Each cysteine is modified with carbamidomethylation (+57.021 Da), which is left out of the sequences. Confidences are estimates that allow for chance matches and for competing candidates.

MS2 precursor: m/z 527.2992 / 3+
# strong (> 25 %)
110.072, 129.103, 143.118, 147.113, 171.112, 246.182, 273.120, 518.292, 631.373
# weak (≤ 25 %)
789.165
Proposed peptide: GIALHDITQISGQVK (90%)
Chemical formula: C69H118N20O22; Calculated monoisotopic mass: 1578.8730 Da; Cleavages seen: 5 of 14; Observed mass: 1578.876 Da; Order taken from the database: G1-I2, A3-Q9, S11-Q13
Assignments: 110.072 (imm H); 129.103 (y1-H2O+); 143.118 (a2+); 147.113 (y1+); 171.112 (b2+); 246.182 (y2+); 273.120 (int SGQ); 518.292 (y5+); 631.373 (y6+)

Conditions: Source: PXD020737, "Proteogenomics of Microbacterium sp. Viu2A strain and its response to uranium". Sample: Microbacterium sp. Experimental condition: strain: Viu2A. Enzyme used for proteolysis: trypsin. Instrument: Q Exactive HF.